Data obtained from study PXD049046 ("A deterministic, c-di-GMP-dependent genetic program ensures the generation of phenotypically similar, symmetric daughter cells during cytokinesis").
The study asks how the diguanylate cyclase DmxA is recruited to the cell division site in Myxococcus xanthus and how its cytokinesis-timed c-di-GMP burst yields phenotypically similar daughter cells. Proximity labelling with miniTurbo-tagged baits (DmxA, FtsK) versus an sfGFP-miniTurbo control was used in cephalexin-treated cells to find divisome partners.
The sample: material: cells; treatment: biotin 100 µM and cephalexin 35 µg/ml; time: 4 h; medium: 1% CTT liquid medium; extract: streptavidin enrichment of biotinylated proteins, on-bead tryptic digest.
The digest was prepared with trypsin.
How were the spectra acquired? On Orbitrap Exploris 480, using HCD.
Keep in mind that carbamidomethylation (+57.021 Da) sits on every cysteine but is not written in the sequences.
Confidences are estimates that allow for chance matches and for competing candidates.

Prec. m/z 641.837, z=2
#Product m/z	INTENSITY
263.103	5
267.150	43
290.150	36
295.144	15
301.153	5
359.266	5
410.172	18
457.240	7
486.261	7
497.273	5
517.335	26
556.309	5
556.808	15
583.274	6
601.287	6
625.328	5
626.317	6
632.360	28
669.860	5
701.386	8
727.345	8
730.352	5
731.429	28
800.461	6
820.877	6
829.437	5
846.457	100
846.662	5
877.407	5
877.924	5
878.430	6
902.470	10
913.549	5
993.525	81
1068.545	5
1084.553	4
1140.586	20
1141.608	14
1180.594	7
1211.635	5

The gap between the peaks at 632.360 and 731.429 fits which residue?
The gap equals 99.069 and corresponds to valine (V), which has a residue mass of 99.068.

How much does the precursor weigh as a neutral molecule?
1281.659 Da, i.e. (m/z − 1.00728) × 2.

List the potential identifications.
1. AAFFDVDGTLVK: 99%

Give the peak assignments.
{"y(3)": 359.266, "y(5)": 517.335, "y(6)": 632.360, "y(7)": 731.429, "y(8)": 846.457, "y(9)": 993.525, "y(10)": 1140.586, "y(11)": 1211.635, "b(3)": 290.150, "y(8)-NH3": 829.437, "FD internal": 263.103, "FF-CO internal": 267.150, "FF internal": 295.144, "FFD internal": 410.172}

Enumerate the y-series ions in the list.
y3, y5, y6, y7, y8, y9, y10 and y11.